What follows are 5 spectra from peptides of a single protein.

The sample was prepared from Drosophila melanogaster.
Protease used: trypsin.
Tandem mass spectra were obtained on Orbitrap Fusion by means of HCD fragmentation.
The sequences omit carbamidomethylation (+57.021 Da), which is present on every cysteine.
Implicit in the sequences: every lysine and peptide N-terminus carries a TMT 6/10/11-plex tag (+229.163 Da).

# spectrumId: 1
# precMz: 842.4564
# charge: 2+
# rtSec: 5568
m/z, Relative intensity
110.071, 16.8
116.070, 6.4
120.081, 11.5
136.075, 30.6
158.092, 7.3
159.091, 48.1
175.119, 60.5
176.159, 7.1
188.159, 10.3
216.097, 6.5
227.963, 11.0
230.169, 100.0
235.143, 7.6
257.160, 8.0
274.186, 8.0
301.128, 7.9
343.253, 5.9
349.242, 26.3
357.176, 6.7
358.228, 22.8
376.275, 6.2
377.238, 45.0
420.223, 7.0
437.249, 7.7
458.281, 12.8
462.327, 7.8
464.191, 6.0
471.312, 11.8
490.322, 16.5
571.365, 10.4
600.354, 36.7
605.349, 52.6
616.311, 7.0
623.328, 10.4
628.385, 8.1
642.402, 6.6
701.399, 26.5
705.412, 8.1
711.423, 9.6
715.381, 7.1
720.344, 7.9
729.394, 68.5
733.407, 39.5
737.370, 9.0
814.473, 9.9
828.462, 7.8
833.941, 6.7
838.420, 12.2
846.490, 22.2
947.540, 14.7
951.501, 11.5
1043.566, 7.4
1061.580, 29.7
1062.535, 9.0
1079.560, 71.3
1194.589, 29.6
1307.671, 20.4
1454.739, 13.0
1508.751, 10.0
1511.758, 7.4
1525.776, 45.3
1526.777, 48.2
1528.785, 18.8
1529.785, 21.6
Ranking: {"FIDQLTNWYVR": "99%"}
Fragment annotation: 175.12 (y1), 274.19 (y2), 437.25 (y3), 623.33 (y4), 737.37 (y5), 838.42 (y6), 951.50 (y7), 1079.56 (y8), 1194.59 (y9), 1307.67 (y10), 377.24 (b1), 490.32 (b2), 605.35 (b3), 733.41 (b4), 846.49 (b5), 947.54 (b6), 1061.58 (b7), 158.09 (y1-NH3), 257.16 (y2-NH3), 420.22 (y3-NH3), 720.34 (y5-NH3), 1062.54 (y8-NH3), 1043.57 (b7-H2O), 349.24 (a1), 462.33 (a2), 705.41 (a4), 833.94 (precursor-NH3^2), 216.10 (int. TN), 301.13 (int. NW), 357.18 (int. IDQ), 464.19 (int. NWY), 120.08 (immonium F), 136.08 (immonium Y), 159.09 (immonium W), 230.17 (cleaved tag)

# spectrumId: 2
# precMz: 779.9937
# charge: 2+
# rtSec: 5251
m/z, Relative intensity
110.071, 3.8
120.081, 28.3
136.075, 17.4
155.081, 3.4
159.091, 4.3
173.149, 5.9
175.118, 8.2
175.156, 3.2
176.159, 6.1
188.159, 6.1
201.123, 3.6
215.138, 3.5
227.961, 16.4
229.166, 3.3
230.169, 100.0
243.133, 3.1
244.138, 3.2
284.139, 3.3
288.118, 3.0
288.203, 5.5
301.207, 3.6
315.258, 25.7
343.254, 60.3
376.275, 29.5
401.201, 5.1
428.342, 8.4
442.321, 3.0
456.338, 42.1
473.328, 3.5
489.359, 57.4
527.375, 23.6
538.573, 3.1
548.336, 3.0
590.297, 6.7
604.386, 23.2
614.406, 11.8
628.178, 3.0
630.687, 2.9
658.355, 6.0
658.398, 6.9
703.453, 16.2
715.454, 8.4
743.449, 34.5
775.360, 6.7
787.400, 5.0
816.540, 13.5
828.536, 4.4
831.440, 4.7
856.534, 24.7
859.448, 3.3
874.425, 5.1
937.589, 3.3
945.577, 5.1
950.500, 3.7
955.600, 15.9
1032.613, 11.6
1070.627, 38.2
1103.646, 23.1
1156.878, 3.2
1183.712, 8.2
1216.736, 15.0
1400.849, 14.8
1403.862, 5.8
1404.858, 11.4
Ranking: {"LIASELVDLK": "99%"}
Fragment annotation: 376.28 (y1), 489.36 (y2), 604.39 (y3), 703.45 (y4), 816.54 (y5), 945.58 (y6), 1032.61 (y7), 1103.65 (y8), 1216.74 (y9), 343.25 (b1), 456.34 (b2), 527.38 (b3), 614.41 (b4), 743.45 (b5), 856.53 (b6), 955.60 (b7), 1070.63 (b8), 1183.71 (b9), 937.59 (b7-H2O), 315.26 (a1), 428.34 (a2), 715.45 (a5), 828.54 (a6), 215.14 (int. EL-CO), 243.13 (int. EL), 288.12 (int. ASE), 401.20 (int. IASE), 230.17 (cleaved tag)

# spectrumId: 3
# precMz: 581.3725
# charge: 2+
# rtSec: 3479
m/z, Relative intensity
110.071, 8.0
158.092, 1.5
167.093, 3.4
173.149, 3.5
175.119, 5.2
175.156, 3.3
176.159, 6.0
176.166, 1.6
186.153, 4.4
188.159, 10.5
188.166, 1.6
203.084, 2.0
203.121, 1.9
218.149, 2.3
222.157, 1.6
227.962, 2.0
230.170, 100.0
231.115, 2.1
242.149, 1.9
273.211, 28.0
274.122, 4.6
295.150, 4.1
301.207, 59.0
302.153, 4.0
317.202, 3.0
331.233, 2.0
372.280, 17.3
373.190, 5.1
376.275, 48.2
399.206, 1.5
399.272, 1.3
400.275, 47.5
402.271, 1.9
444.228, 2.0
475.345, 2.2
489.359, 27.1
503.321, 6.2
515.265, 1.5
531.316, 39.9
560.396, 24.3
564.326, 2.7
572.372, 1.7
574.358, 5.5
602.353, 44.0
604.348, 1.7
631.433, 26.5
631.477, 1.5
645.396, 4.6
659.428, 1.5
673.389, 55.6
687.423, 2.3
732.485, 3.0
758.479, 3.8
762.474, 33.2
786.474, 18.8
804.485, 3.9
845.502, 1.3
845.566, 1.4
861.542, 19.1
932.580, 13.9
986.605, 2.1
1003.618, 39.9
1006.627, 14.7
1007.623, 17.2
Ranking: {"AVMAAIK": "99%"}
Fragment annotation: 376.28 (y1), 489.36 (y2), 560.40 (y3), 631.43 (y4), 762.47 (y5), 861.54 (y6), 301.21 (b1), 400.28 (b2), 531.32 (b3), 602.35 (b4), 673.39 (b5), 786.47 (b6), 273.21 (a1), 372.28 (a2), 503.32 (a3), 574.36 (a4), 645.40 (a5), 758.48 (a6), 572.37 (precursor-H2O^2), 203.08 (int. MA), 203.12 (int. VM-CO), 231.12 (int. VM), 274.12 (int. MAA), 302.15 (int. VMA), 373.19 (int. VMAA), 230.17 (cleaved tag)

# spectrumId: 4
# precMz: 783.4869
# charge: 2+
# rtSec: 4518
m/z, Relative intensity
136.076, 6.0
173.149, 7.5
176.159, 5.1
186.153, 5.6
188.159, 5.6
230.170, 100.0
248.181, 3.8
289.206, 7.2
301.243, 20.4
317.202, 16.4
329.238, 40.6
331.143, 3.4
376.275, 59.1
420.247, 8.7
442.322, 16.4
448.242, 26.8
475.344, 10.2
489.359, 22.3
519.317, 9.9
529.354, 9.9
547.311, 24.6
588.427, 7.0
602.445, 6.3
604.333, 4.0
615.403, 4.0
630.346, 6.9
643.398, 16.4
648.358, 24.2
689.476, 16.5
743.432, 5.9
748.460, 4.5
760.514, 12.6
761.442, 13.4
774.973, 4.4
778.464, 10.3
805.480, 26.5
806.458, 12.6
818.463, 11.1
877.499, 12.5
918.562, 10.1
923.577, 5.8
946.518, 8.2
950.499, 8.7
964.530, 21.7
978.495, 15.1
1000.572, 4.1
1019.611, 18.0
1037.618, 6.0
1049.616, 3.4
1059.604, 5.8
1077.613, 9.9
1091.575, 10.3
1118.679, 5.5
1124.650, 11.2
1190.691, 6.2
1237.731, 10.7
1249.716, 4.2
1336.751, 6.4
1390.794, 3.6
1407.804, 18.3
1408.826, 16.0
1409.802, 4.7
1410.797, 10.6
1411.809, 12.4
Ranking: {"VLSNYASIIK": "99%"}
Fragment annotation: 376.28 (y1), 489.36 (y2), 602.45 (y3), 689.48 (y4), 760.51 (y5), 923.58 (y6), 1037.62 (y7), 519.32 (y7^2), 1124.65 (y8), 1237.73 (y9), 329.24 (b1), 442.32 (b2), 529.35 (b3), 643.40 (b4), 806.46 (b5), 877.50 (b6), 964.53 (b7), 1077.61 (b8), 1190.69 (b9), 1019.61 (y7-H2O), 946.52 (b7-H2O), 1059.60 (b8-H2O), 301.24 (a1), 615.40 (a4), 778.46 (a5), 1049.62 (a8), 774.97 (precursor-NH3^2), 136.08 (immonium Y), 230.17 (cleaved tag)

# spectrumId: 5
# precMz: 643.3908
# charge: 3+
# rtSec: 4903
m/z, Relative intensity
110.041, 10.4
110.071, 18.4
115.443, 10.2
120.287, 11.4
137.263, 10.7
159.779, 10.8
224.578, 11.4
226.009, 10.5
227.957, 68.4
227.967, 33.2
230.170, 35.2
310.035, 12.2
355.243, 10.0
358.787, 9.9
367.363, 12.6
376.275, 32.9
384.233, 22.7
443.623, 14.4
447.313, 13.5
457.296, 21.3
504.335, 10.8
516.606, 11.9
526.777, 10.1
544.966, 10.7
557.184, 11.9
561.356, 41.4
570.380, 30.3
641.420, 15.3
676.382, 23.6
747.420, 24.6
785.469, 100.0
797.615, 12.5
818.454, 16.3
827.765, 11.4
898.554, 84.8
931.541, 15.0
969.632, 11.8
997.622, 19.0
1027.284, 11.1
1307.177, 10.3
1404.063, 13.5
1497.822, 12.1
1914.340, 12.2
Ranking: {"NLIASGLVLAADGQK": "99%"}
Fragment annotation: 376.28 (y1), 504.34 (y2), 561.36 (y3), 676.38 (y4), 747.42 (y5), 818.45 (y6), 931.54 (y7), 457.30 (b2), 570.38 (b3), 641.42 (b4), 785.47 (b6), 898.55 (b7), 997.62 (b8), 969.63 (a8), 230.17 (cleaved tag)

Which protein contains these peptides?
Isoleucine--tRNA ligase, cytoplasmic (IleRS, Q8MSW0).

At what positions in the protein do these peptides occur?
NLIASGLVLAADGQK (596-610), FIDQLTNWYVR (742-752), AVMAAIK (925-931), VLSNYASIIK (1047-1056), LIASELVDLK (1076-1085).

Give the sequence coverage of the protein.
Residues covered: 53; residues in the protein: 1229; coverage: 4%.